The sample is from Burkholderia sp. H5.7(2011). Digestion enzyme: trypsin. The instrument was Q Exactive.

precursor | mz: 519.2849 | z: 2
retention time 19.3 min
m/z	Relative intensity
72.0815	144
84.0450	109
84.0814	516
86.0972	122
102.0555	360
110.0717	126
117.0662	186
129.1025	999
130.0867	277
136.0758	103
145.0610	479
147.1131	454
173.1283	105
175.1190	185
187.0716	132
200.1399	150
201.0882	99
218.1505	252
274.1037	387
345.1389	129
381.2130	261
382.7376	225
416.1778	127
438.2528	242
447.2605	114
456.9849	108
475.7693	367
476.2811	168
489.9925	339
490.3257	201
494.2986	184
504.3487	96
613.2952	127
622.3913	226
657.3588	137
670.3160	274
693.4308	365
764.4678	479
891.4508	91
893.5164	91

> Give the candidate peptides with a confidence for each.
SGEAAKIYAK
Estimated confidence: almost certain

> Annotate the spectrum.
mz,ion
84.0450,imm E-H2O
84.0814,imm K-NH3
86.0972,imm L/I
102.0555,imm E
117.0662,a2
129.1025,y1-H2O
130.0867,y1-NH3
136.0758,imm Y
145.0610,b2
147.1131,y1
187.0716,internal GE
200.1399,y2-H2O
201.0882,internal EA
218.1505,y2
274.1037,b3
345.1389,b4
381.2130,y3
382.7376,y7++
416.1778,b5
438.2528,y8-H2O++
447.2605,y8++
475.7693,y9++
494.2986,y4
622.3913,y5
657.3588,b7
693.4308,y6
764.4678,y7
891.4508,b9
893.5164,y8

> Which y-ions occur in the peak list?
y1, y2, y3, y4, y5, y6, y7, y8 and y9.

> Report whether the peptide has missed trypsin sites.
1, namely after K6.

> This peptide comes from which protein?
Amino acid ABC transporter substrate-binding protein (DPR02_23645, A0AAQ0FB33, Burkholderia cepacia), residues 257 to 266; the same sequence is also encoded elsewhere (other genes: 16).